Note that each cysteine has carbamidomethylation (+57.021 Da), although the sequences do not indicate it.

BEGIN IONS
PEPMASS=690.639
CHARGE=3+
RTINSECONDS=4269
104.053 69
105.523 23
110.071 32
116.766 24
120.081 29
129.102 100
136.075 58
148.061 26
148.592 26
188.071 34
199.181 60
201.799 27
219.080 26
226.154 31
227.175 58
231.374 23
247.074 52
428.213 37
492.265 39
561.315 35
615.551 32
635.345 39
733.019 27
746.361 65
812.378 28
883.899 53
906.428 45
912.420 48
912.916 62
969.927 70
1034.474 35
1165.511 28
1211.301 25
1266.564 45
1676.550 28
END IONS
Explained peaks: [(561.315, "y4"), (906.428, "y7 +SEE"), (1034.474, "y8 +Q"), (1165.511, "y9 +M"), (1266.564, "y10 +T"), (746.361, "y12^2 +PK"), (883.899, "y15^2 +SGM"), (912.420, "y16^2 +G"), (969.927, "y17^2 +D"), (247.074, "b2 +MD"), (219.080, "a2"), (104.053, "immonium M"), (912.916, "y16^2 13C")]
Top hit: MDGSGMPKTMQSEETRVW
Probability: 99%
Modifications: none; Elemental formula: C85H136N24O30S3; Explained intensity: 44%; Backbone bonds with an ion: 9 of 17; Protein's organism: Homo sapiens; Observed mass: 2068.895 Da

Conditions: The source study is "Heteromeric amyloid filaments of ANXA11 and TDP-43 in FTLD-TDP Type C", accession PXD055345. Sample: Homo sapiens. Sample conditions: material: prefrontal cortex, sarkosyl-insoluble filament extract; clinical group: FTLD-TDP type C; extract: sarkosyl-insoluble, chymotrypsin digest; fraction: 5. Digestion of the proteins employed chymotrypsin. Instrument = Q Exactive Plus; fragmentation = HCD.